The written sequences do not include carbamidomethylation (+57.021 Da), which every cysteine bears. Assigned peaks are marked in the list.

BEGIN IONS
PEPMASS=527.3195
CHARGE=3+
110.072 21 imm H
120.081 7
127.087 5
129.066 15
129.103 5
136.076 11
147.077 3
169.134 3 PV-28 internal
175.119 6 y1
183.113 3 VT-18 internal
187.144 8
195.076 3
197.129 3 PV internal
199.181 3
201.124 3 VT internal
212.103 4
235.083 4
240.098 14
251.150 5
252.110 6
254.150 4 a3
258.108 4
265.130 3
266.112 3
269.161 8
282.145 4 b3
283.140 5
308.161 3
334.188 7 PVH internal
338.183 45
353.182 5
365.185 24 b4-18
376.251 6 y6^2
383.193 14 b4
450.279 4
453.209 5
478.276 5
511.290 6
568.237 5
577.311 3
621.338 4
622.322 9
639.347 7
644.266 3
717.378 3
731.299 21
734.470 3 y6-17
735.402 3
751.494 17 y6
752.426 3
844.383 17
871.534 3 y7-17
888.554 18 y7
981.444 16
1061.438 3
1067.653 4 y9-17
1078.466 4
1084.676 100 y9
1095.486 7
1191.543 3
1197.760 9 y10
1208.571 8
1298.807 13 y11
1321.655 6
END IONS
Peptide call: (-17.03)-QAVTIPVHPIIRPR
Confidence: high, 90%
Modified residues: cyclisation to pyroglutamate on the N-terminus
Monoisotopic mass: 1578.9358 Da
Precursor error: +0.5 ppm
Cleavages seen: 6 of 13
Protein match: PF03932 family protein CutC (cutC, A0A144GYA9)
Position in protein: 48-61
Taxon: Enterobacter cloacae
Neutral mass: 1578.937 Da
Stretches of unproven order: Q1-V3, P6-V7, P9-P13

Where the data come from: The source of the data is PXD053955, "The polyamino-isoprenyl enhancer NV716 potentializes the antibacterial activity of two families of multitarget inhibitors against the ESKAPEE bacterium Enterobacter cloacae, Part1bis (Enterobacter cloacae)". The biological material was derived from Enterobacter cloacae. Sample details: strain: ATCC 23355; material: cell lysate; extract: streptavidin enrichment of click-labelled proteins. Digestion protease: trypsin. Acquisition instrument: Q Exactive Plus. Charge deconvolution was applied to those fragments whose charge was readable.